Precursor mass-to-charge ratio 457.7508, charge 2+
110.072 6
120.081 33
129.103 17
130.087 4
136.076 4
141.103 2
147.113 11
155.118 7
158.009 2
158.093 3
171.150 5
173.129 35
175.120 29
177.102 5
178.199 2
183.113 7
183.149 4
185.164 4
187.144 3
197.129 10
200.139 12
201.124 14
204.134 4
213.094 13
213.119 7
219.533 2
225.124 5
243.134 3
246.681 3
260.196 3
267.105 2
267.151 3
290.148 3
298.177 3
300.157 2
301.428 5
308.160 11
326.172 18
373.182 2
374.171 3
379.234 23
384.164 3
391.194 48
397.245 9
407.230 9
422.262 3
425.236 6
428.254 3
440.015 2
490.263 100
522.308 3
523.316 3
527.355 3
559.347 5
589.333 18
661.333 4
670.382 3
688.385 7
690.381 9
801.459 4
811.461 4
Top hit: [-17.0265]-QLTVVTDR
Confidence: secure, 99%
Mods: cyclisation to pyroglutamate on the N-terminus | Elemental formula: C39H67N11O14 | Error: +0.2 ppm | Matched intensity: 59% | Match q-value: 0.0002 | Protein match: Alpha-mannosidase (man2b1, A0A8M2BH83) | Organism: Danio rerio
Ions assigned:
y1	175.12
y2	290.15
y3	391.19
y4	490.26
y5	589.33
y6	690.38
b2	225.12
b3	326.17
b4	425.24
y1-NH3	158.09
y3-H2O	373.18
y3-NH3	374.17
b3-H2O	308.16
b4-H2O	407.23
a2	197.13
a3	298.18
a4	397.25
internal TV-CO	173.13
internal TV-H2O	183.11
internal TV	201.12

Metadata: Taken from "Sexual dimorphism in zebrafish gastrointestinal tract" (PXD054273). Organism: Danio rerio. The enzyme used for digestion was trypsin. Instrument: Q Exactive HF; fragmentation: HCD.